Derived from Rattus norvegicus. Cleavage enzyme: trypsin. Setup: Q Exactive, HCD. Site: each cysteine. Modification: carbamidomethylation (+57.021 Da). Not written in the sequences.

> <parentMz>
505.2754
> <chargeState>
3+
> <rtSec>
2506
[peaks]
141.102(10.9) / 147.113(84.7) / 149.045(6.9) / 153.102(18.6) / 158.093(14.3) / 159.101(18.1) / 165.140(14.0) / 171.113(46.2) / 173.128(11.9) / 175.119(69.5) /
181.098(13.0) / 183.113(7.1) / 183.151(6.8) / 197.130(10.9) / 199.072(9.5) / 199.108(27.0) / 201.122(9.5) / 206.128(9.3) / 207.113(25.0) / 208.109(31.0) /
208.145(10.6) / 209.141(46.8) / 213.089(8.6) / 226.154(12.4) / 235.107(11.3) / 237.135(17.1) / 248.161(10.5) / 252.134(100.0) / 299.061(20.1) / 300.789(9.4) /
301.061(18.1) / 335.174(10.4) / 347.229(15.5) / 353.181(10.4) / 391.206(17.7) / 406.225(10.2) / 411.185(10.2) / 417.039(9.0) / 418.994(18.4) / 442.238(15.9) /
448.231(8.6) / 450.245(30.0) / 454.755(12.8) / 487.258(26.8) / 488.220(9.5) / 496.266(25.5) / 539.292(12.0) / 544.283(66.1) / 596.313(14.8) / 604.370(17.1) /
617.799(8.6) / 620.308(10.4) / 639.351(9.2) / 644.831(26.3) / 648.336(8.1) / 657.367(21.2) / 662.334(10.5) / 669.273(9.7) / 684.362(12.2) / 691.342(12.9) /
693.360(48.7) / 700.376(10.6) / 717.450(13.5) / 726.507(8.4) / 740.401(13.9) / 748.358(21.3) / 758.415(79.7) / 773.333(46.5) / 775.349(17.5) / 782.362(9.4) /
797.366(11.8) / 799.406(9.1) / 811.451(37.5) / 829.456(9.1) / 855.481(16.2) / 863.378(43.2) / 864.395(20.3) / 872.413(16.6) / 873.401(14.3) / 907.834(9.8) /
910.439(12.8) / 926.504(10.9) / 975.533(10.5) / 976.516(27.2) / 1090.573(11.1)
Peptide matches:
* KPPTDEELKETVK: 0.99
Modifications: none | Precursor mass error: +0.5 ppm | Protein's organism: Rattus norvegicus | Observed mass: 1512.804 Da
Interpreted peaks:
147.113	y1+
347.229	y3+
604.370	y5+
717.450	y6+
975.533	y8+
1090.573	y9+
596.313	y10++
644.831	y11++
693.360	y12++
226.154	b2+
539.292	b5+
797.366	b7+
910.439	b8+
684.362	b12++
829.456	y7-NH3+
208.145	b2-H2O+
153.102	b3-H2O++